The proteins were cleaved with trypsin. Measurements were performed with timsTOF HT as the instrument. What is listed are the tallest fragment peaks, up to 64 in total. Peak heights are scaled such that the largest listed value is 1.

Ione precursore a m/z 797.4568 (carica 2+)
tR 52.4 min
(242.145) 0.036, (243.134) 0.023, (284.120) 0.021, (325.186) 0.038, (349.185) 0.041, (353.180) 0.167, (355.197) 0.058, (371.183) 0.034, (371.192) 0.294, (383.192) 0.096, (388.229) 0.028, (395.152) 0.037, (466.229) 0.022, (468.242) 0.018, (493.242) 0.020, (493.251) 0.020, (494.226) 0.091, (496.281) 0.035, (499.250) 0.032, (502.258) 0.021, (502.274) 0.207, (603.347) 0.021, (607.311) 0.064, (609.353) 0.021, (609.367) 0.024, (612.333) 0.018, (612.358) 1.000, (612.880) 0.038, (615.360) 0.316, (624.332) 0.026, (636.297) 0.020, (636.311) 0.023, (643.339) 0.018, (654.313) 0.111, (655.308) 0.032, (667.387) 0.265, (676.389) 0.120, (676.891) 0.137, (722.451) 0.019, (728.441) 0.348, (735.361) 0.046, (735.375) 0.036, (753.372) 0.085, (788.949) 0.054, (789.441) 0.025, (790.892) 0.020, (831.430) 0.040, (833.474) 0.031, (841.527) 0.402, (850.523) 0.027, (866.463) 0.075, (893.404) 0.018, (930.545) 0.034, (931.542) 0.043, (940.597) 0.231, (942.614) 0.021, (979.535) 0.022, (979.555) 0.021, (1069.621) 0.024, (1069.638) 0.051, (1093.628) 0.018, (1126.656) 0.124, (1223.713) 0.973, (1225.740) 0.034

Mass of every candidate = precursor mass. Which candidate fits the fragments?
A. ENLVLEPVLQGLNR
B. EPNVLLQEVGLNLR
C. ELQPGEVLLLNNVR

Answer: C
Matched b and y ions: 0 for A, 0 for B and 18 for C.

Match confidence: 0.99
Ions assigned: 243.134 b2; 353.180 b3-H2O; 371.192 b3; 383.192 internal PGEV; 388.229 y3; 468.242 b4; 496.281 internal PGEVL; 502.274 y4; 603.347 y11-H2O^2; 612.358 y11^2; 615.360 y5; 636.297 b6-H2O; 654.313 b6; 667.387 y12-H2O^2; 676.389 y12^2; 676.891 y12^2 13C; 728.441 y6; 735.361 b7-H2O; 753.372 b7; 788.949 precursor-NH3^2; 841.527 y7; 866.463 b8; 940.597 y8; 979.555 b9; 1069.638 y9; 1126.656 y10; 1223.713 y11